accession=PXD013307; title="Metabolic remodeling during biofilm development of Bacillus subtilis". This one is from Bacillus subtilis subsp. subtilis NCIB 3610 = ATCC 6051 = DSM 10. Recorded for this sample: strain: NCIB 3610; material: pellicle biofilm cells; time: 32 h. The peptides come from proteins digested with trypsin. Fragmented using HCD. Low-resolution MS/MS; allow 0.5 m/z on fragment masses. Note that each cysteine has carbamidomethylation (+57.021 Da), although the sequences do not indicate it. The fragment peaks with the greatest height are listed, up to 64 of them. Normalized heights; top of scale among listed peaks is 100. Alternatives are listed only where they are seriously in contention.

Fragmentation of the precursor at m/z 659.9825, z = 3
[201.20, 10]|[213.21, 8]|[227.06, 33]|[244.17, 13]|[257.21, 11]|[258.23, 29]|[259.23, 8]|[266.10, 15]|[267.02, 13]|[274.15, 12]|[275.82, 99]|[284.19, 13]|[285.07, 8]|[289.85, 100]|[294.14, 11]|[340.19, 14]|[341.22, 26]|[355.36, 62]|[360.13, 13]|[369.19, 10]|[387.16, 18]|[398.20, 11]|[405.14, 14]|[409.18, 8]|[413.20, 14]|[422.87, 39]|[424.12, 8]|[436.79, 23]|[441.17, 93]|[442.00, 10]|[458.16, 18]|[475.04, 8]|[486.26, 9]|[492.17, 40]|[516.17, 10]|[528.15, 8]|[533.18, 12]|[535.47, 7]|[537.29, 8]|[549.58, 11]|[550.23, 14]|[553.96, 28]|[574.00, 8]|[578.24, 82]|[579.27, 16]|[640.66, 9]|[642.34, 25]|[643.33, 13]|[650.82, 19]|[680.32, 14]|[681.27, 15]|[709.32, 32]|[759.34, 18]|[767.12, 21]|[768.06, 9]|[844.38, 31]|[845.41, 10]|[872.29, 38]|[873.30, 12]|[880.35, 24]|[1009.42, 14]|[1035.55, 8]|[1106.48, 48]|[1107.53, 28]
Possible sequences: {"RHFHMYPELSFQEEK": "99%"}
Mods: none
Error: +2.7 ppm
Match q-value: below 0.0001
Source protein: Putative amidohydrolase YhaA (yhaA, O07598)
Organism: Bacillus subtilis
Precursor neutral mass: 1976.926 Da
Order not shown by the fragments: R1-H2, L9-S10, E13-K15
Matched peaks:
[201.20, 10] = ?|[213.21, 8] = ?|[227.06, 33] = ?|[244.17, 13] = ?|[257.21, 11] = ?|[258.23, 29] = ?|[259.23, 8] = ?|[266.10, 15] = a2|[267.02, 13] = ?|[274.15, 12] = ?|[275.82, 99] = ?|[284.19, 13] = ?|[285.07, 8] = ?|[289.85, 100] = b4++|[294.14, 11] = b2|[340.19, 14] = ?|[341.22, 26] = ?|[355.36, 62] = b5++|[360.13, 13] = ?|[369.19, 10] = ?|[387.16, 18] = y3-H2O|[398.20, 11] = ?|[405.14, 14] = y3|[409.18, 8] = ?|[413.20, 14] = a3|[422.87, 39] = ?|[424.12, 8] = b3-NH3|[436.79, 23] = b6++|[441.17, 93] = b3|[442.00, 10] = b3 iso1|[458.16, 18] = ?|[475.04, 8] = ?|[486.26, 9] = ?|[492.17, 40] = ?|[516.17, 10] = y4-NH3|[528.15, 8] = ?|[533.18, 12] = y4|[535.47, 7] = ?|[537.29, 8] = ?|[549.58, 11] = b8++|[550.23, 14] = ?|[553.96, 28] = y9++|[574.00, 8] = ?|[578.24, 82] = b4|[579.27, 16] = b4 iso1|[640.66, 9] = ?|[642.34, 25] = ?|[643.33, 13] = ?|[650.82, 19] = ?|[680.32, 14] = y5|[681.27, 15] = a5|[709.32, 32] = b5|[759.34, 18] = ?|[767.12, 21] = ?|[768.06, 9] = ?|[844.38, 31] = a6|[845.41, 10] = ?|[872.29, 38] = b6|[873.30, 12] = b6 iso1|[880.35, 24] = y7|[1009.42, 14] = y8|[1035.55, 8] = ?|[1106.48, 48] = y9|[1107.53, 28] = y9 iso1